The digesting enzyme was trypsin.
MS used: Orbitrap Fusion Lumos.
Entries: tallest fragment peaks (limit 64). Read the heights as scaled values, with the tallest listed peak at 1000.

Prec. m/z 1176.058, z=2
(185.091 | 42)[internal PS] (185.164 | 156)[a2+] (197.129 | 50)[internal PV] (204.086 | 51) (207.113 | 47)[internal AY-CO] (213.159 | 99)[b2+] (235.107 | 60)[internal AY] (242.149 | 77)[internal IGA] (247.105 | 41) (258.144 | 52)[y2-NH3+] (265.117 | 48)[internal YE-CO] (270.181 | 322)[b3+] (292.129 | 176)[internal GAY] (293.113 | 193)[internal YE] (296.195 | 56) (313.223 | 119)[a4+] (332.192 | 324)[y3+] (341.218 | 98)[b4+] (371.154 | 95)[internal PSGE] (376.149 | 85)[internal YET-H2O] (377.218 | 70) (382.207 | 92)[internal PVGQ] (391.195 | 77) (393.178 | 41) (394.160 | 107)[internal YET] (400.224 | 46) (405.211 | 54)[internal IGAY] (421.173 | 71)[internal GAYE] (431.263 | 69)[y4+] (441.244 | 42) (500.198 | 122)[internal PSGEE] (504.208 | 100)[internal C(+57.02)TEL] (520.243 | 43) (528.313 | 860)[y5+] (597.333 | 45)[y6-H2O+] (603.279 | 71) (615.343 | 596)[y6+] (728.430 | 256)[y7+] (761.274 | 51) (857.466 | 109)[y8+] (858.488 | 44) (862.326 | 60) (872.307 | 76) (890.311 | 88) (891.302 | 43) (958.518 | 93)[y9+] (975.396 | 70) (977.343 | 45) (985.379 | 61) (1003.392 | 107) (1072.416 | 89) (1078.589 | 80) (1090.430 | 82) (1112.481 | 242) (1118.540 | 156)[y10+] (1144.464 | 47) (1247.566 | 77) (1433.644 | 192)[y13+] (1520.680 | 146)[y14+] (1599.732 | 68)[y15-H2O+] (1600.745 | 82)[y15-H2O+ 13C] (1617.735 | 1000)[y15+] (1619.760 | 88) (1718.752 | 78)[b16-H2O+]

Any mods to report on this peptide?
Yes. Mods: carbamidomethylation on C13.

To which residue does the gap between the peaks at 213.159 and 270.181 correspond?
Delta = 57.022; match: glycine (G) (residue mass 57.021).

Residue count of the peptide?
22 residues.

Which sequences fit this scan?
1. VIGAYETPSGEEC(+57.02)TELSPVGQK (prob. 0.99)